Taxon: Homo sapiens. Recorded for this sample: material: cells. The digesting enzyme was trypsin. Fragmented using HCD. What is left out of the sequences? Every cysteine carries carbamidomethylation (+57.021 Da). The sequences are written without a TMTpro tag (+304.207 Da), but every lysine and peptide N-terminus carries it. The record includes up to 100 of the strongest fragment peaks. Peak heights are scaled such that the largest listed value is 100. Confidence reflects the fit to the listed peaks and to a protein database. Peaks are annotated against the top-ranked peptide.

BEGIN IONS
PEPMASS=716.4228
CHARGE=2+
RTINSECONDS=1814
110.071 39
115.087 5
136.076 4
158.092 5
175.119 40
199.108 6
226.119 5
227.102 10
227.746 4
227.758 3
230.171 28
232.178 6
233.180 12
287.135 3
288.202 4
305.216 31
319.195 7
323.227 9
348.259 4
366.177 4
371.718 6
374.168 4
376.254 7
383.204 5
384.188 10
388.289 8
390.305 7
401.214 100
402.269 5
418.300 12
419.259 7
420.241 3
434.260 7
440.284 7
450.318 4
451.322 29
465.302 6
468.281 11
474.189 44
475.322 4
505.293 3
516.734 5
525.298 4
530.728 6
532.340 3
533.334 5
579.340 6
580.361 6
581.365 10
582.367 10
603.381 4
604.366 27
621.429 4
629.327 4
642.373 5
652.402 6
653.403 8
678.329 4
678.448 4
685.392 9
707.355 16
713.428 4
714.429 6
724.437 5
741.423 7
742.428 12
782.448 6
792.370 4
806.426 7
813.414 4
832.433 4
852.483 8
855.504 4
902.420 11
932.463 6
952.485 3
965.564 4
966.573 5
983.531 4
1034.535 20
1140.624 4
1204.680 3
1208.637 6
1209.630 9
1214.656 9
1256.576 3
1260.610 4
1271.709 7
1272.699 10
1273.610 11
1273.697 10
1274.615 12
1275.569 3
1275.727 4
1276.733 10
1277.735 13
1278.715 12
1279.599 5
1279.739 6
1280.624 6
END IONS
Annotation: Y immonium at 136.076, cleaved tag at 305.216, a_1 at 440.284, y_1 at 451.322, b_1 at 468.281, y_2 at 580.361, b_2 at 581.365, b_3 at 652.402, b_5 at 852.483
Sequence: YLAAEEK
Conf.: 0.90
Competing matches: none close
Modifications: only the fixed ones | Formula: C53[13C]14H108N10[15N]4O19 | Mass error: +3.1 ppm | Matched intensity: 12% | Bond coverage: 5 of 6